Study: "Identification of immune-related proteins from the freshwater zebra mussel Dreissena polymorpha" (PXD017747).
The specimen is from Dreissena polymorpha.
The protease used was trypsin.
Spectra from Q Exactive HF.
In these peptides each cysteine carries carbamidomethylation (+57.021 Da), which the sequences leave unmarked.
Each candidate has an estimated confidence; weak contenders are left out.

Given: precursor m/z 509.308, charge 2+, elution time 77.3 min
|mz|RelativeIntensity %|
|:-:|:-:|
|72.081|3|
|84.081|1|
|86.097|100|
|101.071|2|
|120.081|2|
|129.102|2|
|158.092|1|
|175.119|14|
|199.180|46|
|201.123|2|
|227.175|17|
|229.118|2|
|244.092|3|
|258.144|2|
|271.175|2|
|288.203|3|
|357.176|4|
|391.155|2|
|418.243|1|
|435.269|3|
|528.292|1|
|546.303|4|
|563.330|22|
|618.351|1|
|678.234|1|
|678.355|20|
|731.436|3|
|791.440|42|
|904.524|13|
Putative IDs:
* ILLDQFLR [very high, 99%]
Elemental formula: C48H80N12O12 | Theoretical neutral mass: 1016.6019 Da | Explained intensity: 95% | Backbone bonds with an ion: 7 of 7 | Source protein: NAD(P)H oxidase (H2O2-forming) (DPMN_117365, A0A9D4KQH8) | Organism: Dreissena polymorpha | Residues the ladder does not order: none
Assignments: 86.097 [immonium L/I], 199.180 [a2], 791.440 [y6], 563.330 [y4], 678.355 [y5], 227.175 [b2], 175.119 [y1], 904.524 [y7], 357.176 [internal LDQ], 546.303 [y4-NH3], 244.092 [internal DQ], 435.269 [y3], 288.203 [y2], 229.118 [internal LD], 120.081 [immonium F], 201.123 [internal LD-CO], 101.071 [immonium Q], 271.175 [y2-NH3], 418.243 [y3-NH3], 158.092 [y1-NH3]